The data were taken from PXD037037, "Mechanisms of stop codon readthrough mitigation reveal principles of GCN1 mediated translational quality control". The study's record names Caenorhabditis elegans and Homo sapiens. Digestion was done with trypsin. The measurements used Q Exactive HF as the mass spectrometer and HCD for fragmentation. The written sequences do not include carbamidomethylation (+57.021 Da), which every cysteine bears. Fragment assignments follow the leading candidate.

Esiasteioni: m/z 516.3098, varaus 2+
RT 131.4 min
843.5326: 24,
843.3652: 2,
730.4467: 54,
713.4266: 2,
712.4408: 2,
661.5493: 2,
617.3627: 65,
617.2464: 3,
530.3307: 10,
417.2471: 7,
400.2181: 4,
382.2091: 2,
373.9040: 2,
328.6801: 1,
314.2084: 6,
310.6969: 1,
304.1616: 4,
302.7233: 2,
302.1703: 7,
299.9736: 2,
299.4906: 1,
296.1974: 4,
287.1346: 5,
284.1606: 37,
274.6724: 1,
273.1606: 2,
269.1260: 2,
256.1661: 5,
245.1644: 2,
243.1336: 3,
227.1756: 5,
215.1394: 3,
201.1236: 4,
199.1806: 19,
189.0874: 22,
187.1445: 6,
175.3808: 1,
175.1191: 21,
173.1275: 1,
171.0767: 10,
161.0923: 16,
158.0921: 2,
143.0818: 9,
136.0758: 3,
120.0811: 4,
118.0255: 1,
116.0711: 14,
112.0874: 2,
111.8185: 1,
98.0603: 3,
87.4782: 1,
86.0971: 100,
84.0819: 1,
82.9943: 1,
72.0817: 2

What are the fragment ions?
- imm L/I, 86.0971
- imm R-NH3, 112.0874
- y1-NH3, 158.0921
- a2, 161.0923
- b2-H2O, 171.0767
- int IS-CO, 173.1275
- y1, 175.1191
- int TI-CO, 187.1445
- b2, 189.0874
- int II-CO, 199.1806
- int IS, 201.1236
- int TI, 215.1394
- int II, 227.1756
- int LE, 243.1336
- b3-H2O, 284.1606
- y2-NH3, 287.1346
- int IIS-H2O, 296.1974
- b3, 302.1703
- y2, 304.1616
- int IIS, 314.2084
- y3-NH3, 400.2181
- y3, 417.2471
- y4, 530.3307
- y5, 617.3627
- y6-H2O, 712.4408
- y6-NH3, 713.4266
- y6, 730.4467
- y7, 843.5326

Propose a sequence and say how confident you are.
* STIISLLER, very strong, 99%